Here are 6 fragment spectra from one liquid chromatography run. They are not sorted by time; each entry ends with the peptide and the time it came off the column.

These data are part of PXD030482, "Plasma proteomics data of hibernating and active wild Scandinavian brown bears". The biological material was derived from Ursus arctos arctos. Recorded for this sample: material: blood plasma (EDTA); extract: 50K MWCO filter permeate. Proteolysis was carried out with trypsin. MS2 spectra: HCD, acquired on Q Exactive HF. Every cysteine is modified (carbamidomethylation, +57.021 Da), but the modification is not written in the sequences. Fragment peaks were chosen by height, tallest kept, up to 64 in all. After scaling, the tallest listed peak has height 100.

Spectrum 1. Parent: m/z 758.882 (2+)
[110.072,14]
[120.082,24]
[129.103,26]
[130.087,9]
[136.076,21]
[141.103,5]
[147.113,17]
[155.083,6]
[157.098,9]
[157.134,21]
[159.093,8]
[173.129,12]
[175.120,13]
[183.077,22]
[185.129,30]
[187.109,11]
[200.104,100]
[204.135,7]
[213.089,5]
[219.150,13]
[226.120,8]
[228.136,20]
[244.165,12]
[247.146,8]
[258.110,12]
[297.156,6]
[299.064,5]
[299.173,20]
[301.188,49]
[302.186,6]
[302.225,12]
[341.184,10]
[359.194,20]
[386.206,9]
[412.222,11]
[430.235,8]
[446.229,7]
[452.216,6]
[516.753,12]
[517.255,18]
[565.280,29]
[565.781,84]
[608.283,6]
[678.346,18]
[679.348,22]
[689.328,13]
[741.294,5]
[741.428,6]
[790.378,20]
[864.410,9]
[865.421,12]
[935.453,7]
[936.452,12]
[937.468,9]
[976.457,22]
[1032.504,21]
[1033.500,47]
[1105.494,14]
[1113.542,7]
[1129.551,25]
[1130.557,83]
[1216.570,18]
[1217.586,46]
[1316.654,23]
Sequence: ALVQEWTMQEPGK
Estimated confidence: confident
Alternative assignments: none found
Assigned peaks: [(147.113, "y1"), (204.135, "y2"), (301.188, "y3"), (430.235, "y4"), (689.328, "y6"), (790.378, "y7"), (976.457, "y8"), (1105.494, "y9"), (185.129, "b2"), (1216.570, "b10"), (129.103, "y1-18"), (130.087, "y1-17"), (187.109, "y2-17"), (412.222, "y4-18"), (608.283, "y10-18^2+"), (157.134, "a2"), (159.093, "immonium W")]
Probable second peptide in the scan: AQVSPPAADMLQMR, 2+, precursor 757.88. Ions: y1 175.120, b2 200.104, b3 299.173, b4 386.206, y5 678.346, y7 864.410, y9 1032.504, y10 1129.551
RT (min): 30.2

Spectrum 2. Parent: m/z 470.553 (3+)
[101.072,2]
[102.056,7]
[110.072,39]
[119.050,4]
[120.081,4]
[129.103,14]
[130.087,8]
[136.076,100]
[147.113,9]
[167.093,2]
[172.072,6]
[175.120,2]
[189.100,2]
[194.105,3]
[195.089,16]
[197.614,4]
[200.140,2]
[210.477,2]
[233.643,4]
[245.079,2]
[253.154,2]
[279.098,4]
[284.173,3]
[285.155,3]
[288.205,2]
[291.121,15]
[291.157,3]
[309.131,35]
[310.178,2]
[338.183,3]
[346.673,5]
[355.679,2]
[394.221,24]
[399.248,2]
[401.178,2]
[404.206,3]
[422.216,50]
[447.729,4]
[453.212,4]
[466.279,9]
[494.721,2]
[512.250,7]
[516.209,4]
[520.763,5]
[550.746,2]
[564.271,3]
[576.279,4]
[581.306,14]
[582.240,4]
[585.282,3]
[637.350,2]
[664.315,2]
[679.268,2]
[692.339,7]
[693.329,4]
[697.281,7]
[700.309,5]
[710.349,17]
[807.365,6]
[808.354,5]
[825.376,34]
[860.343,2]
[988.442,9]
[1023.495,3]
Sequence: HGNIYDEDRYK
Estimated confidence: confident
Alternative assignments: none found
Assigned peaks: [(147.113, "y1"), (310.178, "y2"), (466.279, "y3"), (233.643, "y3^2+"), (581.306, "y4"), (291.157, "y4^2+"), (710.349, "y5"), (355.679, "y5^2+"), (825.376, "y6"), (988.442, "y7"), (494.721, "y7^2+"), (195.089, "b2"), (309.131, "b3"), (422.216, "b4"), (585.282, "b5"), (700.309, "b6"), (550.746, "b9^2+"), (129.103, "y1-18"), (130.087, "y1-17"), (692.339, "y5-18"), (693.329, "y5-17"), (346.673, "y5-18^2+"), (807.365, "y6-18"), (808.354, "y6-17"), (291.121, "b3-18"), (404.206, "b4-18"), (167.093, "a2"), (394.221, "a4"), (172.072, "int(GN)"), (245.079, "int(DE)"), (279.098, "int(YD)"), (285.155, "int(GNI)"), (401.178, "int(EDR)"), (516.209, "int(DEDR)"), (102.056, "immonium E"), (110.072, "immonium H"), (136.076, "immonium Y")]
RT (min): 22.0

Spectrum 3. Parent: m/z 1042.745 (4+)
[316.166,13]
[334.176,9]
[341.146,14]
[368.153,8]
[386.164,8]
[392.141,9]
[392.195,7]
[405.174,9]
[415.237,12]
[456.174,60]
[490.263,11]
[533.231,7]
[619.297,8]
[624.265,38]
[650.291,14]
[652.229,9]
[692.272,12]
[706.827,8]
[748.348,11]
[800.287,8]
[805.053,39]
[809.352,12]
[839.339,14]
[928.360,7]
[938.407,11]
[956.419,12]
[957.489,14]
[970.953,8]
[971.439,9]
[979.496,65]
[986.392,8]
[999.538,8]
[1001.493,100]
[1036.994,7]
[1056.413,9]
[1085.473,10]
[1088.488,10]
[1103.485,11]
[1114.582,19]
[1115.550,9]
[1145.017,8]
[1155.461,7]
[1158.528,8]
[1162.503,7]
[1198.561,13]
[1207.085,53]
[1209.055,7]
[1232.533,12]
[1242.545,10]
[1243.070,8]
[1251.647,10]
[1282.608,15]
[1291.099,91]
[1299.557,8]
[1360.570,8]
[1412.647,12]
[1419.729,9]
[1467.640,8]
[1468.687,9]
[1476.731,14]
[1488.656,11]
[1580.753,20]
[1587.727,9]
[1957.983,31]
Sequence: FVSVTCDFFEQQVPAPGGEDPAANQGPAHLPGVEESQQK
Estimated confidence: confident
Alternative assignments: none found
Assigned peaks: [(490.263, "y4"), (619.297, "y5"), (748.348, "y6"), (1001.493, "y9"), (1114.582, "y10"), (1251.647, "y11"), (1419.729, "y13"), (1476.731, "y14"), (1957.983, "y19"), (979.496, "y19^2+"), (1036.994, "y20^2+"), (1158.528, "y23^2+"), (1207.085, "y24^2+"), (805.053, "y24^3+"), (1291.099, "y26^2+"), (1468.687, "y29^2+"), (334.176, "b3"), (809.352, "b7"), (956.419, "b8"), (1103.485, "b9"), (1232.533, "b10"), (1360.570, "b11"), (1488.656, "b12"), (1587.727, "b13"), (1198.561, "y24-17^2+"), (1282.608, "y26-17^2+"), (316.166, "b3-18"), (415.237, "b4-18"), (938.407, "b8-18"), (1085.473, "b9-18"), (341.146, "int(PGGE)"), (456.174, "int(PGGED)")]
RT (min): 34.6

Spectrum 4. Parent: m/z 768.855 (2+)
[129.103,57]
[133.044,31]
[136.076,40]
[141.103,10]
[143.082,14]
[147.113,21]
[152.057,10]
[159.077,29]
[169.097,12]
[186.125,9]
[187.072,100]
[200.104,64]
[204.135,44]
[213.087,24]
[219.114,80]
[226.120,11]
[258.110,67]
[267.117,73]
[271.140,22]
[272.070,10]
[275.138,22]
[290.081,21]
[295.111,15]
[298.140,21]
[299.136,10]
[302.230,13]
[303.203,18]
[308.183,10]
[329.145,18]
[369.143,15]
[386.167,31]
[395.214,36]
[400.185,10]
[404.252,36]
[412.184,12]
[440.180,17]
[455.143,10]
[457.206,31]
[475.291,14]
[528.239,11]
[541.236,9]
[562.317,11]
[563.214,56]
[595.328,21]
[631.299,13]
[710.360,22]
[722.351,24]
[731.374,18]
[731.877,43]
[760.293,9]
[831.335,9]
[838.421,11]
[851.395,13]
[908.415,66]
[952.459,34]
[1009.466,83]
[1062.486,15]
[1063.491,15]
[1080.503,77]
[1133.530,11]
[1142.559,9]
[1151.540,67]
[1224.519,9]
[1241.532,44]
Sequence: DAAQAATGECSATVGK
Estimated confidence: confident
Alternative assignments: none found
Assigned peaks: [(147.113, "y1"), (204.135, "y2"), (303.203, "y3"), (404.252, "y4"), (475.291, "y5"), (562.317, "y6"), (722.351, "y7"), (851.395, "y8"), (908.415, "y9"), (1009.466, "y10"), (1080.503, "y11"), (1151.540, "y12"), (187.072, "b2"), (258.110, "b3"), (386.167, "b4"), (457.206, "b5"), (528.239, "b6"), (129.103, "y1-18"), (186.125, "y2-18"), (1062.486, "y11-18"), (1133.530, "y12-18"), (631.299, "y13-18^2+"), (369.143, "b4-17"), (440.180, "b5-17"), (159.077, "a2"), (143.082, "int(AA)"), (200.104, "int(AQ)"), (271.140, "int(AAQ)"), (272.070, "int(EC-18)"), (290.081, "int(EC)"), (133.044, "immonium C(cam)"), (1063.491, "y11-18 M+1")]
RT (min): 19.6

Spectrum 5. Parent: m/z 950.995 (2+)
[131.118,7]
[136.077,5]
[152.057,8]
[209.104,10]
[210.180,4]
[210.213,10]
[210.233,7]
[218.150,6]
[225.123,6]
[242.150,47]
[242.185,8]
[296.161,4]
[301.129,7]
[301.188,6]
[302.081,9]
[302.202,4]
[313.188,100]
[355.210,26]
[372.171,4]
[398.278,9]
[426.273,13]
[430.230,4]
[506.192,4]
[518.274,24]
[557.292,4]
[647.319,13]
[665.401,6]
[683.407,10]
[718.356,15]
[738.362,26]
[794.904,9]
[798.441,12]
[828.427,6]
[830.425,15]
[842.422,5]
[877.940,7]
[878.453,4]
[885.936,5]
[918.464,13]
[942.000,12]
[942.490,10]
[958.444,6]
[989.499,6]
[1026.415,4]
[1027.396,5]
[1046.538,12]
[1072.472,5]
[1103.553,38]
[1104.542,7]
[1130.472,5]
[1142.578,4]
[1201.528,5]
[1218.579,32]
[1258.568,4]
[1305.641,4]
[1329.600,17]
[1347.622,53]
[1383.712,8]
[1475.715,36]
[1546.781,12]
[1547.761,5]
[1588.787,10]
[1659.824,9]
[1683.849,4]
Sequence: LQALKEDGGASLAEYHAK
Estimated confidence: confident
Alternative assignments: none found
Assigned peaks: [(218.150, "y2"), (355.210, "y3"), (518.274, "y4"), (647.319, "y5"), (718.356, "y6"), (918.464, "y8"), (989.499, "y9"), (1046.538, "y10"), (1103.553, "y11"), (1218.579, "y12"), (1347.622, "y13"), (1475.715, "y14"), (738.362, "y14^2+"), (1588.787, "y15"), (794.904, "y15^2+"), (1659.824, "y16"), (830.425, "y16^2+"), (242.150, "b2"), (313.188, "b3"), (426.273, "b4"), (683.407, "b6"), (798.441, "b7"), (1383.712, "b14"), (1546.781, "b15"), (1683.849, "b16"), (842.422, "b16^2+"), (877.940, "b17^2+"), (1329.600, "y13-18"), (885.936, "y17-17^2+"), (225.123, "b2-17"), (296.161, "b3-17"), (665.401, "b6-18"), (398.278, "a4"), (942.490, "precursor-17^2+"), (209.104, "int(HA)"), (242.185, "int(LK)"), (301.129, "int(YH)"), (136.077, "immonium Y")]
RT (min): 24.5

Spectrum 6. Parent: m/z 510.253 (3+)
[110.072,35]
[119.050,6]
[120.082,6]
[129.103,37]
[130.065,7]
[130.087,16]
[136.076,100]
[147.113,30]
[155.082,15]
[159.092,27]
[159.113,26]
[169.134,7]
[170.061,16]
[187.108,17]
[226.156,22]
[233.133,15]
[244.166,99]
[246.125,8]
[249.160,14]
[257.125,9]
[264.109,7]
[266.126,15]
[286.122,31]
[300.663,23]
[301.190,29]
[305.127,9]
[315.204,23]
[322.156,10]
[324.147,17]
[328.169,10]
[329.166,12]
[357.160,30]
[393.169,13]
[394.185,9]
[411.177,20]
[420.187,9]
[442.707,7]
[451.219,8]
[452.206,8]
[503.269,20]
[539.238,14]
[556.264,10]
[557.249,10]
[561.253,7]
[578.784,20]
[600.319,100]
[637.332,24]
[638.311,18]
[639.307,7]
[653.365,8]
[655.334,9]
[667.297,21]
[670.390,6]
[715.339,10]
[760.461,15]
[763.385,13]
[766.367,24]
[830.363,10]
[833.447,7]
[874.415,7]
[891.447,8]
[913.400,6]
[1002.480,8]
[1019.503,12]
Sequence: VSWHQQYPGMAPK
Estimated confidence: confident
Alternative assignments: none found
Assigned peaks: [(147.113, "y1"), (244.166, "y2"), (315.204, "y3"), (503.269, "y5"), (600.319, "y6"), (300.663, "y6^2+"), (763.385, "y7"), (891.447, "y8"), (1019.503, "y9"), (578.784, "y10^2+"), (715.339, "y12^2+"), (187.108, "b2"), (638.311, "b5"), (766.367, "b6"), (129.103, "y1-18"), (130.087, "y1-17"), (226.156, "y2-18"), (874.415, "y8-17"), (1002.480, "y9-17"), (159.113, "a2"), (155.082, "int(PG)"), (257.125, "int(QQ)"), (266.126, "int(HQ)"), (286.122, "int(PGM)"), (324.147, "int(WH)"), (357.160, "int(PGMA)"), (393.169, "int(SWH-18)"), (394.185, "int(HQQ)"), (411.177, "int(SWH)"), (420.187, "int(QQY)"), (452.206, "int(WHQ)"), (539.238, "int(SWHQ)"), (557.249, "int(HQQY)"), (110.072, "immonium H"), (136.076, "immonium Y"), (159.092, "immonium W")]
RT (min): 24.8